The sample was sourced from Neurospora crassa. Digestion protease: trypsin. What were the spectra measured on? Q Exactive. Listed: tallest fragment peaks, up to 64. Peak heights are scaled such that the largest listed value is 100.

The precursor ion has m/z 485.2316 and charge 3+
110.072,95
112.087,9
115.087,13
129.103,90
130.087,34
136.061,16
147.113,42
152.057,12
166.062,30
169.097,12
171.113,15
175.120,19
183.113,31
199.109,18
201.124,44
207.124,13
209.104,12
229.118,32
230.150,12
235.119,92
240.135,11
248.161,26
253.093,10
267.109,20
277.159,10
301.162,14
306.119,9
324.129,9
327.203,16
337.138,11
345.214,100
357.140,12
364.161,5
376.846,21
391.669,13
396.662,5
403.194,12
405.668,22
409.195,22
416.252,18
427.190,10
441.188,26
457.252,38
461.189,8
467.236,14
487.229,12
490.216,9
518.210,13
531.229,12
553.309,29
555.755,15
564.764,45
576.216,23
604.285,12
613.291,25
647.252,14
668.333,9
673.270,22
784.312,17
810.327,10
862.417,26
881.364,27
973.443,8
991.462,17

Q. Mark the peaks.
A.
147.113 → y1 +K
248.161 → y2 +T
345.214 → y3 +P
416.252 → y4 +A
553.309 → y5 +H
277.159 → y5++
668.333 → y6 +D
862.417 → y8 +GH
991.462 → y9 +E
564.764 → y10++ +H
376.846 → y10+++
613.291 → y11++ +P
409.195 → y11+++
229.118 → b2 +ID
129.103 → y1-H2O
130.087 → y1-NH3
230.150 → y2-H2O
327.203 → y3-H2O
973.443 → y9-H2O
487.229 → y9-H2O++
555.755 → y10-H2O++
604.285 → y11-H2O++
201.124 → a2
169.097 → int AP
171.113 → int PT-CO
199.109 → int PT
207.124 → int PH-CO
209.104 → int HA
235.119 → int PH
253.093 → int HD
267.109 → int HE
306.119 → int HEG-H2O
324.129 → int HEG
364.161 → int PHE
461.189 → int HEGH
673.270 → int PHEGHD
110.072 → immonium H

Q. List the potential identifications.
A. IDPHEGHDHAPTK (confidence 99%)